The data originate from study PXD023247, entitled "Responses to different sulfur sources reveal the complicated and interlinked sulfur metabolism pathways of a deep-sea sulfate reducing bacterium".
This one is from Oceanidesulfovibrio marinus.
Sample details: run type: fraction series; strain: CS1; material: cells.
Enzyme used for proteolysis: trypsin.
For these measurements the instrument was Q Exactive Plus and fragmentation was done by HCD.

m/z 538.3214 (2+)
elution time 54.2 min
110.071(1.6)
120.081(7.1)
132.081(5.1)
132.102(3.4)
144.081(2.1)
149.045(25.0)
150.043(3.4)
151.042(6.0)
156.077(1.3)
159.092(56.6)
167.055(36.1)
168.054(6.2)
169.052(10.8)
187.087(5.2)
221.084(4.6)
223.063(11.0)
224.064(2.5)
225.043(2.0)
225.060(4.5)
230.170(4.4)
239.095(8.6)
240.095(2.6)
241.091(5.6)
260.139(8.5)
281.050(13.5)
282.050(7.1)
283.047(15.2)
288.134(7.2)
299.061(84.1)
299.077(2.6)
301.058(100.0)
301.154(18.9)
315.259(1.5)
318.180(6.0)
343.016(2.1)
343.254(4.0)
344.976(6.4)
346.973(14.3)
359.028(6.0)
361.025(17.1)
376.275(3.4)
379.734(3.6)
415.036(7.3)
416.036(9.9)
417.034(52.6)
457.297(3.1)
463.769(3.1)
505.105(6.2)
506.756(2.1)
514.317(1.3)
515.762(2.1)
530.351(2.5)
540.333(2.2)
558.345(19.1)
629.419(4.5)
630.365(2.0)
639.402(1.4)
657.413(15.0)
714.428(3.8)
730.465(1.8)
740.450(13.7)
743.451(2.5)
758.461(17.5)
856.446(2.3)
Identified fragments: [(132.102, "y1"), (318.180, "y2"), (343.254, "b1"), (457.297, "b2"), (558.345, "b3"), (657.413, "b4"), (758.461, "b5"), (540.333, "b3-H2O"), (639.402, "b4-H2O"), (740.450, "b5-H2O"), (315.259, "a1"), (530.351, "a3"), (629.419, "a4"), (730.465, "a5"), (159.092, "imm W"), (230.170, "intact tag")]
Suggested sequence: [TMT6plex]-INTVTWL (highly likely)
Mods: a TMT 6/10/11-plex tag on the N-terminus; Formula: C48[13C]4H83N10[15N]O13; Error: +0.6 ppm; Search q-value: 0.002; Observed mass: 1074.628 Da; Peptide ends: one end was not made by the enzyme; Order taken from the database: none